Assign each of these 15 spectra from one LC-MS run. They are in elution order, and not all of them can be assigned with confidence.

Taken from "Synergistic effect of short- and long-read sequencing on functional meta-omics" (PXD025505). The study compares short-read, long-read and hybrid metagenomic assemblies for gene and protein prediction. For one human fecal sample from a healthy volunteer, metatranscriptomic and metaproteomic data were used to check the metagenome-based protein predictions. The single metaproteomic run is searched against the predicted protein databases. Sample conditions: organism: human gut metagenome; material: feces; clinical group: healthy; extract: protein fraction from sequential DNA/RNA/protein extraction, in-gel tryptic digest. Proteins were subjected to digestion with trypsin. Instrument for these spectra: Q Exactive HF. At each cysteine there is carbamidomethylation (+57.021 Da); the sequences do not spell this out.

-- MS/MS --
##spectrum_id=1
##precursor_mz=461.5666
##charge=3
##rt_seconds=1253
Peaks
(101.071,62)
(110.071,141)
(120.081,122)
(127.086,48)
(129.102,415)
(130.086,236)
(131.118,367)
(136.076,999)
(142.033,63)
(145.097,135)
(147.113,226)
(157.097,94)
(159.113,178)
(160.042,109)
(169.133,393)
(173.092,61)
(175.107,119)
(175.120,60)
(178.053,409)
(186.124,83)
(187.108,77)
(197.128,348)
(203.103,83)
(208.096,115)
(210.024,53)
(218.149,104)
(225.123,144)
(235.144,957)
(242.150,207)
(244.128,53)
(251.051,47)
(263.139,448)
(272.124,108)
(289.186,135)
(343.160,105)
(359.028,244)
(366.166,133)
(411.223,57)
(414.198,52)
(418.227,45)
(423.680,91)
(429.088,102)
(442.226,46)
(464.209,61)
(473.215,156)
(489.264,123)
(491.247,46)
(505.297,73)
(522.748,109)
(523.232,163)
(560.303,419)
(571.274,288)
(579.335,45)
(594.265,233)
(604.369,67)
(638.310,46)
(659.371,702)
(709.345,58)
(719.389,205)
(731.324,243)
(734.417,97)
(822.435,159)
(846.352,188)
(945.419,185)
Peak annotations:
101.07,immonium Q
110.07,immonium H
175.12,y1
225.12,b2-NH3
242.15,b2
366.17,y6++
411.22,internal-PVVD
423.68,y7++
464.21,y8-H2O++
473.22,y8++
522.75,y9++
523.23,y4
571.27,y10++
594.27,y5
731.32,y6
846.35,y7
945.42,y8
Rank 1: LQPVVDHATCSR, secure, 99%
Monoisotopic mass: 1381.6772 Da; Peptide ends: one end was not made by the enzyme

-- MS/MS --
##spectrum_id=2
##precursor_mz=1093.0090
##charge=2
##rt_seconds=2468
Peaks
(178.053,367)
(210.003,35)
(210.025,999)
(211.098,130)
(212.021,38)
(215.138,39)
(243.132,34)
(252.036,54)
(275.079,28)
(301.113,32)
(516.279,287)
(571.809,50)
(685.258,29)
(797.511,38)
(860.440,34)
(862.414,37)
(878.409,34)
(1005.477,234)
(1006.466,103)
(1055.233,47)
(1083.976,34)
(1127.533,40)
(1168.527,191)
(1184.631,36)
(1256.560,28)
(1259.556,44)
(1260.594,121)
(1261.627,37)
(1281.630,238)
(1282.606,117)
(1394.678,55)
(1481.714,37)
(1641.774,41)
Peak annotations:
215.14,a2
243.13,b2
301.11,internal-ADN
516.28,y5
685.26,b6-H2O
878.41,y16++
1005.48,y10
1083.98,precursor-NH3++
1168.53,y11
1281.63,y12
1481.71,y14
1641.77,y15
Rank 1: EIADNCSILYGGSCKPSNAK with an M+1 precursor, probable, 90%
Monoisotopic mass: 2182.9987 Da

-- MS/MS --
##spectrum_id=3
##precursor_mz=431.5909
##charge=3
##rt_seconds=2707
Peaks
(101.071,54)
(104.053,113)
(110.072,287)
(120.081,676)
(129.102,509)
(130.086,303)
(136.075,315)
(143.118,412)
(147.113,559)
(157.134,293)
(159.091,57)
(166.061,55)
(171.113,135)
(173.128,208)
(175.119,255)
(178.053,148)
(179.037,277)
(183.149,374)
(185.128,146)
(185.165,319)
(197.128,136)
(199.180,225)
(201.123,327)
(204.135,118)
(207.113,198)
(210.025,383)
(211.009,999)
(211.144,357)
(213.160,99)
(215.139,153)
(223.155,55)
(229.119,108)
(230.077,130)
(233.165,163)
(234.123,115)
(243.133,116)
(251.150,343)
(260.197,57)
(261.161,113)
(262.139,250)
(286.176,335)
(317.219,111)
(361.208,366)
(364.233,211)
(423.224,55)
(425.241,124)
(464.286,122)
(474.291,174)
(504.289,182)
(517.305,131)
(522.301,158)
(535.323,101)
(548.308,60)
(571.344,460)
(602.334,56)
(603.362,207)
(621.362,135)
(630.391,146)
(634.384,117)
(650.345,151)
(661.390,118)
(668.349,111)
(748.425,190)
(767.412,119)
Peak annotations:
110.07,immonium H
129.10,y1-H2O
130.09,y1-NH3
147.11,y1
223.16,a2
251.15,b2
262.14,y2
286.18,y5++
361.21,y3
364.23,b3
425.24,internal-PIVD
474.29,y4
504.29,b5-H2O
522.30,b5
571.34,y5
603.36,b6-H2O
Rank 1: IHLASVTPIVDK, secure, 99%
Monoisotopic mass: 1291.7500 Da; Peptide ends: one end was not made by the enzyme

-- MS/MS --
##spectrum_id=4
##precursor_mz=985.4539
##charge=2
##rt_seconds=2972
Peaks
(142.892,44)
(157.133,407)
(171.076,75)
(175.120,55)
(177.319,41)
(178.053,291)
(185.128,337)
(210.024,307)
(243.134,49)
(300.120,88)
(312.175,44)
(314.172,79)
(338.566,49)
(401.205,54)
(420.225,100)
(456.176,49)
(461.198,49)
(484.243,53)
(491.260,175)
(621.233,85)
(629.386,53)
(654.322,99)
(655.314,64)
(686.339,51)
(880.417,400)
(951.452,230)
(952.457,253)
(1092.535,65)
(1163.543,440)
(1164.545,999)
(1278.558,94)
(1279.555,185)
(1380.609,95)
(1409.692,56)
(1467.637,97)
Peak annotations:
157.13,a2
185.13,b2
243.13,internal-LE
314.17,b3
401.21,b4
420.23,y3
461.20,internal-APEY
484.24,b5-H2O
491.26,y4
621.23,internal-PEYAC
654.32,y5
880.42,y7
951.45,y8
952.46,y8 13C
1163.54,y10
1164.55,y10 13C
1278.56,y11
1279.56,y11 13C
Rank 1: ALESTSTDPN[Deamidated]APEYACIK with an M+2 precursor, probable, 90%
Monoisotopic mass: 1966.8830 Da

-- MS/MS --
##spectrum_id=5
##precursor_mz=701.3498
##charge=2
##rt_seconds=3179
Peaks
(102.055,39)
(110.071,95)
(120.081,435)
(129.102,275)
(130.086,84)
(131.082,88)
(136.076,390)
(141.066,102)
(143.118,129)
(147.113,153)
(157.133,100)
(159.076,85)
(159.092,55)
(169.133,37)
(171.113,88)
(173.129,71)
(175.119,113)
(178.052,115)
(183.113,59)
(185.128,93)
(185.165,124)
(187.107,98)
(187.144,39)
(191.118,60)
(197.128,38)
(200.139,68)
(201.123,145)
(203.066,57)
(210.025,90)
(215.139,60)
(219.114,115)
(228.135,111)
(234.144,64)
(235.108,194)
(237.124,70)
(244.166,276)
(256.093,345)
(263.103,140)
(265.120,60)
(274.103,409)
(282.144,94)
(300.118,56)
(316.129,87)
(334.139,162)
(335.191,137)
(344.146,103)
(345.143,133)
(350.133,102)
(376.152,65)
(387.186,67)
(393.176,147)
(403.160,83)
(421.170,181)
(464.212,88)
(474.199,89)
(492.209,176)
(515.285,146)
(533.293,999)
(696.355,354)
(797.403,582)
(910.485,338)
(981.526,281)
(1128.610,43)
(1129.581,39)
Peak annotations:
120.08,immonium F
129.10,y1-H2O
130.09,y1-NH3
131.08,a2
136.08,immonium Y
141.07,b2-H2O
147.11,y1
157.13,internal-AI-CO
159.08,b2
185.13,internal-AI
187.14,internal-IT-CO
191.12,internal-FA-CO
197.13,internal-IT-H2O
203.07,internal-SD
215.14,internal-IT
219.11,internal-FA
234.14,y2
235.11,internal-DF-CO
237.12,internal-TY-CO
256.09,b3-H2O
263.10,internal-DF
265.12,internal-TY
274.10,b3
334.14,internal-DFA
335.19,y3
350.13,internal-SDF
387.19,internal-PTTS
393.18,a4
403.16,b4-H2O
421.17,b4
464.21,a5
474.20,b5-H2O
492.21,b5
515.29,y5-H2O
533.29,y5
696.36,y6
797.40,y7
910.49,y8
981.53,y9
Rank 1: ASDFAITYPTTSK, secure, 99%
Monoisotopic mass: 1400.6824 Da; Peptide ends: one end was not made by the enzyme

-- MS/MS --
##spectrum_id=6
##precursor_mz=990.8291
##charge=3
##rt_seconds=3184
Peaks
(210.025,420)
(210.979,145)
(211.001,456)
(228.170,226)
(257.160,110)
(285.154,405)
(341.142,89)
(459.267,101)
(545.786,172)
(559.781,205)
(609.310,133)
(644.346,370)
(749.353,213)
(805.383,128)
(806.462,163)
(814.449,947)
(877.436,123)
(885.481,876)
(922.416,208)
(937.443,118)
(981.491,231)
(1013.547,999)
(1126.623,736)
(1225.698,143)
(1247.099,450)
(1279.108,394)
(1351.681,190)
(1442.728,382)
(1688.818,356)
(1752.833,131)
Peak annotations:
228.17,internal-VK
257.16,a3
285.15,b3
459.27,y4
559.78,b10++
609.31,b11++
644.35,y6
814.45,y8
885.48,y9
922.42,b16++
981.49,b9
1013.55,y10
1126.62,y11
1225.70,y12
1247.10,b23-H2O++
1279.11,y23++
1442.73,y14
1752.83,y16
Rank 1: ANVKPEQVDHVYM[Oxidation]GCVIQAGLGQNVAR with an M+1 precursor, secure, 99%
Monoisotopic mass: 2968.4647 Da

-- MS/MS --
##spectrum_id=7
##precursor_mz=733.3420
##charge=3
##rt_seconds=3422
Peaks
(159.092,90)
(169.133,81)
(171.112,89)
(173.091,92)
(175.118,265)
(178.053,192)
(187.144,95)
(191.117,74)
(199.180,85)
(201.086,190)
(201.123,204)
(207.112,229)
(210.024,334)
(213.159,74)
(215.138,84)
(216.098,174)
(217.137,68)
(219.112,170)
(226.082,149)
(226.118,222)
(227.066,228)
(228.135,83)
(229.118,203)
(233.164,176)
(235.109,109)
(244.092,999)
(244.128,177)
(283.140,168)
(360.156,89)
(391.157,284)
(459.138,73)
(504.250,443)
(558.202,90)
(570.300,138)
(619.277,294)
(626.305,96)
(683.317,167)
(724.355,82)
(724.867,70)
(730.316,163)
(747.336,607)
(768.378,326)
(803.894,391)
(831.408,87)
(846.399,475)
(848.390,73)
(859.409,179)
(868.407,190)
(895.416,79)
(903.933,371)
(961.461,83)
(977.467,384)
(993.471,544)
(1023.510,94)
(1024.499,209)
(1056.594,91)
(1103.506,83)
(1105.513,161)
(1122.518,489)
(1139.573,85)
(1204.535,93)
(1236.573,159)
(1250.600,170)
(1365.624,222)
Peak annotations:
171.11,internal-GI
173.09,internal-AE-CO
175.12,y1
191.12,internal-FA-CO
201.09,internal-AE
201.12,internal-ID-CO
216.10,a2
219.11,internal-FA
226.08,b2-H2O
227.07,b2-NH3
228.14,internal-VQ
229.12,internal-ID
244.09,b2
244.13,internal-DK
391.16,b3
504.25,y4
619.28,y5
683.32,y11++
730.32,y6-NH3
747.34,y6
768.38,y13++
803.89,y14++
846.40,y7
859.41,y15-H2O++
868.41,y15++
895.42,b16-H2O++
903.93,y16++
977.47,y17++
993.47,y8
1122.52,y9
1204.54,b11
1250.60,y10
1365.62,y11
Rank 1: DQFAEAGIDKEFVQDNQSR with an M+1 precursor, secure, 99%
Monoisotopic mass: 2196.0083 Da

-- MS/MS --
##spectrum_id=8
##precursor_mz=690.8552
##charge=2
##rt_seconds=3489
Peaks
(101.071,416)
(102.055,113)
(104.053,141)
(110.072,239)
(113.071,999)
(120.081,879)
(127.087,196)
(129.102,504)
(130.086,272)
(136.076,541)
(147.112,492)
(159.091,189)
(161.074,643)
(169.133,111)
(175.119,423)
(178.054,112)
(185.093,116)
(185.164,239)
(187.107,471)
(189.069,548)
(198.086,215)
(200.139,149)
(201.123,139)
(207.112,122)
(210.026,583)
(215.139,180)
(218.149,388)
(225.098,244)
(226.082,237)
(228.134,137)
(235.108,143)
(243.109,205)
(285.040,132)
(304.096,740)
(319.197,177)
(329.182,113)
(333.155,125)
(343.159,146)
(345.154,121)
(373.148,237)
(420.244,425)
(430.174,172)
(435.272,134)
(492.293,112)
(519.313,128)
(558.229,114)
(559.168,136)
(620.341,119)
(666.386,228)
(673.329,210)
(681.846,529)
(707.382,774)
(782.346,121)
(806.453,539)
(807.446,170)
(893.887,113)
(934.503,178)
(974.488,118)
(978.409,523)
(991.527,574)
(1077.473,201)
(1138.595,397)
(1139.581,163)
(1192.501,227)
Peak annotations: no ion series assigned
Rank 1: unassigned

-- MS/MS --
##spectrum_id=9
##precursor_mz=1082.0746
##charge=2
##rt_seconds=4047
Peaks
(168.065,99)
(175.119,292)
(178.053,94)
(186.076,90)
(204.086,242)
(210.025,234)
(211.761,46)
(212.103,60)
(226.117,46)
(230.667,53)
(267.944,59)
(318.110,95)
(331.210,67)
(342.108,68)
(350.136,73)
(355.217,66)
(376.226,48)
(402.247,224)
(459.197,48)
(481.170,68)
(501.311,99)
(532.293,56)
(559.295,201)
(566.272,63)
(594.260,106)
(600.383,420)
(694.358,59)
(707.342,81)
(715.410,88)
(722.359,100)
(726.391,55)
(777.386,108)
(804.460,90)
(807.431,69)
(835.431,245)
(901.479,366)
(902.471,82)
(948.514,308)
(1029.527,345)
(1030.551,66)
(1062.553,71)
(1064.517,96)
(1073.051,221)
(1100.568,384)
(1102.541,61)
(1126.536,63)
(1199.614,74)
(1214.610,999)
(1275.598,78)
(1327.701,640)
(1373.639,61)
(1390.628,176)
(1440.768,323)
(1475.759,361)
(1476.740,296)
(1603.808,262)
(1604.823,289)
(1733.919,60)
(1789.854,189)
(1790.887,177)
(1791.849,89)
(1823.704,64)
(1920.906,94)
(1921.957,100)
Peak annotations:
175.12,y1
318.11,internal-MGE
331.21,y3
350.14,internal-GEY
355.22,b3-H2O
402.25,y4
501.31,y5
559.30,b5
600.38,y6
694.36,a6
715.41,y7
722.36,b6
835.43,b7
901.48,y9
948.51,b8
1029.53,y10
1062.55,b9
1073.05,precursor-NH3++
1100.57,y11
1214.61,y12
1327.70,y13
1440.77,y14
Rank 1: KLMGEYLINAQGEDVVAGVR with an M+1 precursor, secure, 99%
Monoisotopic mass: 2161.1201 Da

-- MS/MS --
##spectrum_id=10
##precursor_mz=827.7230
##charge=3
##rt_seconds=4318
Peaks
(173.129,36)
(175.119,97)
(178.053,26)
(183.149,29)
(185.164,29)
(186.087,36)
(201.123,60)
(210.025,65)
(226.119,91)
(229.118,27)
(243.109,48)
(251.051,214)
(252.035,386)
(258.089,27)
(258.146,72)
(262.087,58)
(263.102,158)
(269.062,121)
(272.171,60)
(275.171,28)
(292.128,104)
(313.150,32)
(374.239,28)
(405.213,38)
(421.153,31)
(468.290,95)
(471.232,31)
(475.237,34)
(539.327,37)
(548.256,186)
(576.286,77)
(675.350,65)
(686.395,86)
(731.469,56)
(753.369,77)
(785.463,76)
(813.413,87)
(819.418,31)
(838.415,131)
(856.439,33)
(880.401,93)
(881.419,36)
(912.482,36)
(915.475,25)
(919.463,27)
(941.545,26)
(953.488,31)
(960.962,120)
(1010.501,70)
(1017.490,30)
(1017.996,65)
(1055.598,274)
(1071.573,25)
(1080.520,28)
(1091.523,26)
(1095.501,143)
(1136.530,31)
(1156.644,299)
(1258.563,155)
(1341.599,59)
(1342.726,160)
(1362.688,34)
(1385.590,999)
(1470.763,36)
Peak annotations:
186.09,b2
258.15,y2-NH3
275.17,y2
374.24,y3
813.41,y6
912.48,y7
960.96,y16++
Rank 1: GQNM[Oxidation]LGYRPYADDAVEYFVQK with an M+1 precursor, favoured, 75% or GQN[Deamidated]M[Oxidation]LGYRPYADDAVEYFVQK, outside chance, 15%
The 1 Da shift has two readings: isotope or deamidation.

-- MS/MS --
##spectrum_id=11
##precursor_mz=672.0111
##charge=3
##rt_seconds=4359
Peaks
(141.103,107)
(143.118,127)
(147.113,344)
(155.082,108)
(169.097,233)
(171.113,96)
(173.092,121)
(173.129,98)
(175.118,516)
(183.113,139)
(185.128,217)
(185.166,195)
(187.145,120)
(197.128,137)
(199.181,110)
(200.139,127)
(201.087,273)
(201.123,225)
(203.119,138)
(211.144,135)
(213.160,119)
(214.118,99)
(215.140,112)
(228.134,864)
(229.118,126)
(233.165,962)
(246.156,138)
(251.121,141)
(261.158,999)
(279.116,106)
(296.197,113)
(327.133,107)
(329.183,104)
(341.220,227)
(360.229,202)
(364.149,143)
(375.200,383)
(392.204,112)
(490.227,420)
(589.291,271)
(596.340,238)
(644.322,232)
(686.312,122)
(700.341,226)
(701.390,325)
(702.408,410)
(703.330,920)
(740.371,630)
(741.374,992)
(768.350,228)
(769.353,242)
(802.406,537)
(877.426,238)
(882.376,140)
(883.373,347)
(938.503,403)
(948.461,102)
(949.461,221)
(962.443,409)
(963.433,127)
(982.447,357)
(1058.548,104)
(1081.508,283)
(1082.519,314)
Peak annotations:
141.10,a2
169.10,b2
175.12,y1
228.13,internal-GGL
246.16,y2
329.18,internal-VTQ
341.22,internal-QVL
375.20,y3
490.23,y4
589.29,y5
596.34,b6
686.31,y6-NH3
700.34,y13-H2O++
703.33,y6
802.41,y7
938.50,b10
962.44,y8
Rank 1: APVTQVLDGGLCVNVDEAR with an M+1 precursor, secure, 99%
Monoisotopic mass: 2011.9997 Da

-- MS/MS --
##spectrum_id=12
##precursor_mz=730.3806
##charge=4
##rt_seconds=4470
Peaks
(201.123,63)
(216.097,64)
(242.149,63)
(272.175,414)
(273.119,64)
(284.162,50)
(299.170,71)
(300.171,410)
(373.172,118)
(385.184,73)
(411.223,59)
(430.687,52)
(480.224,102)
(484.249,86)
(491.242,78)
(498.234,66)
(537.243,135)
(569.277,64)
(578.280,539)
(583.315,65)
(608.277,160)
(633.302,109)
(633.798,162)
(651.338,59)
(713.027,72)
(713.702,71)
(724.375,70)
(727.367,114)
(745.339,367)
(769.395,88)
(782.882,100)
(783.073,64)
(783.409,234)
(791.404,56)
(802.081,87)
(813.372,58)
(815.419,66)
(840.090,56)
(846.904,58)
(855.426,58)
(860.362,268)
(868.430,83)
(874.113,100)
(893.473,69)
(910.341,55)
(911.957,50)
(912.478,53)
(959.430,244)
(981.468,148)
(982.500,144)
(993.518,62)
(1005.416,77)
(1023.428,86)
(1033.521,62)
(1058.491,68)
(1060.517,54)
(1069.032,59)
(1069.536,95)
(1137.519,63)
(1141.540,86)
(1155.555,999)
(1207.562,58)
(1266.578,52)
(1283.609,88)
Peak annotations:
216.10,internal-TN
242.15,internal-LQ
272.18,a2
273.12,internal-TNG
299.17,internal-QGL
300.17,b2
373.17,y6++
411.22,internal-PVVD
430.69,y7++
480.22,y8++
498.23,b4-NH3
537.24,y4
569.28,y10-H2O++
578.28,y10++
608.28,y5
633.30,y11-H2O++
633.80,y11-NH3++
713.03,y19+++
724.38,b13-H2O++
727.37,y13++
745.34,y6
782.88,y14-NH3++
783.07,y21+++
791.40,y14++
802.08,y22+++
840.09,y23+++
846.90,y15-NH3++
855.43,y15++
860.36,y7
911.96,y16++
959.43,y8
1033.52,y18++
1058.49,y9
1060.52,y19-NH3++
1069.03,y19++
1069.54,y19++ 13C
1155.56,y10
1266.58,y11-NH3
1283.61,y11
Rank 1: LWTNGPIADKLQQGLQPVVDHATCSR[Methyl], probable, 85%
Monoisotopic mass: 2917.4869 Da

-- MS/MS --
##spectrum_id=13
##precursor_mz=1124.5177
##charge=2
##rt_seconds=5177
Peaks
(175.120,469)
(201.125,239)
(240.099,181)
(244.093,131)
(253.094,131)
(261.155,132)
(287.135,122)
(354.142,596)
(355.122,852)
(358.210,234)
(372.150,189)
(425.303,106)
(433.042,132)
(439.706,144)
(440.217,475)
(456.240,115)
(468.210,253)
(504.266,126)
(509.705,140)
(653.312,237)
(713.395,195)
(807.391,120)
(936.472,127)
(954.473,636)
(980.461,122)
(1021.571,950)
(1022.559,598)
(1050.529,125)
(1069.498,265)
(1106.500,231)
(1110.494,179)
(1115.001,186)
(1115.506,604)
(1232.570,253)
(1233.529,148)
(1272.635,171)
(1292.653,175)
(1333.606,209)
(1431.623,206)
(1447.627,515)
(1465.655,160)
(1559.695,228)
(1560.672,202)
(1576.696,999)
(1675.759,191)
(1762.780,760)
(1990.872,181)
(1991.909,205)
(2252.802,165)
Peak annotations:
175.12,y1
201.13,internal-IS
240.10,b2-NH3
244.09,internal-QD
354.14,b3-H2O
355.12,b3-NH3
372.15,b3
468.21,b4-NH3
504.27,y4-H2O
653.31,y5
936.47,y8-H2O
954.47,y8
1069.50,y9
1115.00,precursor-H2O++
1115.51,precursor-NH3++
1232.57,y10
1333.61,y11
1447.63,y12
1559.70,y13-NH3
1576.70,y13
1675.76,y14
1762.78,y15
1990.87,y17
Rank 1: QQDISVENTYDTSLMEAFR with an M+1 precursor, secure, 99%
Monoisotopic mass: 2246.0161 Da

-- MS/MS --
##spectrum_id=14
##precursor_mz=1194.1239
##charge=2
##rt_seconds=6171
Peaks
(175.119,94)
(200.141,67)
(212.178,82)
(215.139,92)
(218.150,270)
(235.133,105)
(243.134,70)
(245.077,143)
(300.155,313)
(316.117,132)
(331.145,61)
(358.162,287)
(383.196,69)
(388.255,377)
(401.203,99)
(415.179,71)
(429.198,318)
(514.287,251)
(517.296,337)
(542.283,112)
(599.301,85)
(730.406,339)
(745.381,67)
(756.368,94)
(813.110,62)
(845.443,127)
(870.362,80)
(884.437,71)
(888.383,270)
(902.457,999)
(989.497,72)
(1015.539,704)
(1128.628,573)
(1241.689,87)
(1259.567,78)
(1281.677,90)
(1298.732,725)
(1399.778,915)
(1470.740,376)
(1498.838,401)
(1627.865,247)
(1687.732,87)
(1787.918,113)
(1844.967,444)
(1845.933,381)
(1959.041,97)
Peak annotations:
200.14,y2-H2O
215.14,internal-EL-CO
218.15,y2
243.13,internal-EL
245.08,internal-DE
300.16,b3
331.15,internal-LGC
358.16,internal-DEL
388.26,y4
401.20,a4
415.18,internal-DELG
429.20,b4
514.29,a5
517.30,y5
542.28,b5
599.30,b6
730.41,y7
845.44,y8
870.36,b8-H2O
884.44,y9-H2O
888.38,b8
902.46,y9
1015.54,y10
1128.63,y11
1298.73,y13
1399.78,y14
1498.84,y15
1627.87,y16
1787.92,y17
1844.97,y18
Rank 1: LADELGCEVTGLLLGDNVEGIAK with an M+1 precursor, secure, 99%
Monoisotopic mass: 2385.2097 Da

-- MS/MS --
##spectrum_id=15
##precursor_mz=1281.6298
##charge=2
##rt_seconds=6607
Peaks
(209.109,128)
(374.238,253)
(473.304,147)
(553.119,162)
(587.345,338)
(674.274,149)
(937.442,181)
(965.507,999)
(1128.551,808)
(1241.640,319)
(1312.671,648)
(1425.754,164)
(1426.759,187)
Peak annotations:
374.24,y3
473.30,y4
587.35,y5
965.51,y9
1128.55,y10
1241.64,y11
1312.67,y12
1425.75,y13
1426.76,y13 13C
Rank 1: DYNEN[Deamidated]GLSELLALYGSAYNVNIK with an M+1 precursor, favoured, 65% or DYNENGLSELLALYGSAYNVNIK with an M+2 precursor, outside chance, 10% or DYN[Deamidated]ENGLSELLALYGSAYNVNIK with an M+1 precursor, outside chance, 10%
The 1 Da shift has two readings: isotope or deamidation.